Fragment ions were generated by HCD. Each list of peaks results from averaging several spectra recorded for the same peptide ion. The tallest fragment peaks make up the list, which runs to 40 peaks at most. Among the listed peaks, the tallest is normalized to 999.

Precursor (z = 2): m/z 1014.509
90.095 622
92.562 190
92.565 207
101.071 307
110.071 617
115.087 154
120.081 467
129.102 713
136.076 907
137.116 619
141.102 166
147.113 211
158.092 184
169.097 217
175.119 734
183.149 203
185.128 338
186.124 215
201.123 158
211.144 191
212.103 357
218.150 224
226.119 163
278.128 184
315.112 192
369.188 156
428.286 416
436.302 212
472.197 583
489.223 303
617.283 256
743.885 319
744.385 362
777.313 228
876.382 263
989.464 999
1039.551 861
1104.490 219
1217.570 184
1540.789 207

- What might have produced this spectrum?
  VNVGGDRLLDIVC[Carbamidomethyl]GAPNCR
How sure: 99%
Alternative assignments: none close

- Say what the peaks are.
  989.464 y(9) | 1039.551 b(10) | 175.119 y(1) | 472.197 y(4)-NH3 | 744.385 y(13)^2 isotope | 743.885 y(13)^2 | 489.223 y(4) | 876.382 y(8) | 617.283 y(6) | 777.313 y(7) | 1104.490 y(10) | 186.124 a(2) | 315.112 int(PNC) | 158.092 y(1)-NH3 | 278.128 y(2) | 1217.570 y(11) | 226.119 int(GAP)

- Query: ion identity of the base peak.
  m/z 989.464 is identified as y(9), representing the last 9 residues (IVCGAPNCR), charge 1+.

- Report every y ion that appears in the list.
  y1, y2, y4, y6, y7, y8, y9, y10, y11 and y13.